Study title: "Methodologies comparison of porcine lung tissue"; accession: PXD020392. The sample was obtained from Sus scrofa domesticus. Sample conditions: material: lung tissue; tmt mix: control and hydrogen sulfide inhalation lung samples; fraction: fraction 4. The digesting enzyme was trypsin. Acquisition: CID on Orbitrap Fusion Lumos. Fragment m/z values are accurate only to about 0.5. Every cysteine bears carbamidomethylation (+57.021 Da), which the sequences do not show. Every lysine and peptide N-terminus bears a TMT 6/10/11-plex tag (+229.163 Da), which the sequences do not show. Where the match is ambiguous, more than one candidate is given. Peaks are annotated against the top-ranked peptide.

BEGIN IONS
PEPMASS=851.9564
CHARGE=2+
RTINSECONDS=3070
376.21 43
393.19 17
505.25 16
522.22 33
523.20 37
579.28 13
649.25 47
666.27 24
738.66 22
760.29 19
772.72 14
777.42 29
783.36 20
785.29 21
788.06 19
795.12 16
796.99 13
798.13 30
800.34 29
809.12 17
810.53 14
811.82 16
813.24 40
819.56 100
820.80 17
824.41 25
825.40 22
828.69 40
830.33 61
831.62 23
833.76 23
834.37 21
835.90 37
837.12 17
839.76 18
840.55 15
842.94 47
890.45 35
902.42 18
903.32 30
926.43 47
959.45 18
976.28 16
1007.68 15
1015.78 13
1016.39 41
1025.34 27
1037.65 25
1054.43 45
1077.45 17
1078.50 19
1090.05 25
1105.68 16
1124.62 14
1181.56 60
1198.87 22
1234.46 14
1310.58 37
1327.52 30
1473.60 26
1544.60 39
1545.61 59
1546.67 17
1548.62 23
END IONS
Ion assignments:
y1: 376.21
y2: 505.25
y4: 649.25
y5: 777.42
y6: 890.45
y7: 1037.65
y8: 1124.62
y9: 1181.56
y10: 1310.58
b1: 393.19
b2: 522.22
b3: 579.28
b4: 666.27
b5: 813.24
b6: 926.43
b7: 1054.43
b10: 1327.52
y5-NH3: 760.29
p-H2O++: 842.94
Sequence: YEGSFLQGSEK
Match probability: 0.99
PTMs: only the fixed ones
Formula: C71[13C]8H121N15[15N]2O24
Monoisotopic mass: 1701.8979 Da
Matched intensity: 35%
Bond coverage: 9 of 10
Neutral mass: 1701.898 Da
Residues whose order the peaks leave open: G8-S9